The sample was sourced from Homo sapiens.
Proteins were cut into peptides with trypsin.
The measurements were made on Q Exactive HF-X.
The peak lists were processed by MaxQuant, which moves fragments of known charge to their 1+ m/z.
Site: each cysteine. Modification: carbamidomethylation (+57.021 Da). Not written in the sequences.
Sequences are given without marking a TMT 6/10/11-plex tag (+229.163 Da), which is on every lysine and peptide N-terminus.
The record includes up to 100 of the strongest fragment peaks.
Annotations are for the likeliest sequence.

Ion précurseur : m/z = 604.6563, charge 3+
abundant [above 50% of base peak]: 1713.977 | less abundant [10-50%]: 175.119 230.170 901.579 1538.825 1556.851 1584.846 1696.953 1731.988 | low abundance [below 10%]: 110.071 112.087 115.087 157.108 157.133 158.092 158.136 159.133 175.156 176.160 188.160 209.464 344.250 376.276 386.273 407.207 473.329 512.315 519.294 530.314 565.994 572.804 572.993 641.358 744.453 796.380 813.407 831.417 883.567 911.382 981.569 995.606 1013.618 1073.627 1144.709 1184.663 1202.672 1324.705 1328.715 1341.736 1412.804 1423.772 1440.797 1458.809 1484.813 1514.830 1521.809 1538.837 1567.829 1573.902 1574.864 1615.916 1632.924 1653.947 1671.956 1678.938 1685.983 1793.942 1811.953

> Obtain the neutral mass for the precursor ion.
Neutral mass = 3 × (m/z − 1.00728) = 1810.947 Da.

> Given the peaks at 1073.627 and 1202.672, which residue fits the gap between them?
Gap: 129.045 | Match: glutamate (E) | Residue mass: 129.043

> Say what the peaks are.
- 175.119: y1 +R
- 901.579: y7
- 1073.627: y9 +GD
- 1202.672: y10 +E
- 386.273: b1 +R
- 911.382: b6
- 157.108: y1-H2O
- 158.092: y1-NH3
- 1184.663: y10-H2O
- 1328.715: y12-H3PO4
- 512.315: b3-H3PO4
- 641.358: b4-H3PO4
- 813.407: b6-H3PO4
- 407.207: b6-H3PO4 2+
- 1341.736: b10-H3PO4
- 1440.797: b11-H3PO4
- 1811.953: precursor
- 112.087: R-NH3 immonium
- 230.170: cleaved tag

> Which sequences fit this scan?
RGS(+79.97)EGDGGKGVVR
Reliability: very strong, 99%

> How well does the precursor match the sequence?
Calculation gives m/z 604.6558, hence an error of +0.8 ppm.